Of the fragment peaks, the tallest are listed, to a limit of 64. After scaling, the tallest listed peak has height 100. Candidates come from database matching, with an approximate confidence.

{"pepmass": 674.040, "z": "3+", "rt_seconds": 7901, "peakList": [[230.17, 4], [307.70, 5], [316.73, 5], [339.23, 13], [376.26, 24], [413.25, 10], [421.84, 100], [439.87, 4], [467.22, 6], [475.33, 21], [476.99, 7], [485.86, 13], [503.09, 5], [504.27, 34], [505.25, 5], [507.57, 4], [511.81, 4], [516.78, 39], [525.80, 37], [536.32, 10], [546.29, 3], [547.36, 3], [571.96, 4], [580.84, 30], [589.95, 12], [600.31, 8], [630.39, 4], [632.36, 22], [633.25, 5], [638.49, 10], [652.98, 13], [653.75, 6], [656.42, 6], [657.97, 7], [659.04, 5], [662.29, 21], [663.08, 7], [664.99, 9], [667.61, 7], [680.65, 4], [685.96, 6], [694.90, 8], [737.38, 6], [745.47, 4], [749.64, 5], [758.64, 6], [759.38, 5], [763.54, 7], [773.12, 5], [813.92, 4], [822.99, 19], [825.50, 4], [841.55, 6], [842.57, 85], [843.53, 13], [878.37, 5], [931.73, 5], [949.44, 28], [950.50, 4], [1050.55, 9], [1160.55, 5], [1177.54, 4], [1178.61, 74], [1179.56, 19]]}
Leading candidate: [TMT6plex]-IEQYN[Deamidated]ATQPLQQK[TMT6plex]
ID confidence: 98%
Calculated mass: 2019.1043 Da | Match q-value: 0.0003 | Neutral mass: 2019.098 Da | Stretches of unproven order: I1-Q3
Fragment assignments: 421.84 = y5²⁺ | 842.57 = y5 | 1178.61 = b8 | 516.78 = b7-H2O²⁺ | 525.80 = b7²⁺ | 504.27 = y2 | 580.84 = b8-H2O²⁺ | 949.44 = b6 | 376.26 = y1 | 632.36 = y3 | 475.33 = b6²⁺ | 822.99 = b12²⁺ | 1179.56 = b8 isotope | 485.86 = y6²⁺ | 843.53 = y5 isotope | 589.95 = b8²⁺ | 638.49 = b9²⁺ | 536.32 = y7²⁺ | 1050.55 = b7 | 600.31 = b3 | 694.90 = b10²⁺ | 763.54 = b4 | 633.25 = y3 isotope | 1160.55 = b8-H2O | 505.25 = y2 isotope | 316.73 = y3²⁺ | 878.37 = b5 | 950.50 = b6 isotope | 745.47 = y4 | 825.50 = y5-NH3 | 571.96 = y8²⁺ | 813.92 = b12-H2O²⁺

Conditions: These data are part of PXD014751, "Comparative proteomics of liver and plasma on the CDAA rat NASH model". Taxonomy: Rattus norvegicus. Sample conditions: strain: Han Wistar (RjHan:WI); time: 12 weeks on diet; diet: CDAA and CSAA animals mixed in one TMT plex. Protease for the digest: trypsin. MS/MS on Orbitrap Fusion Lumos, fragmentation by CID. Low-resolution MS/MS; allow 0.5 m/z on fragment masses.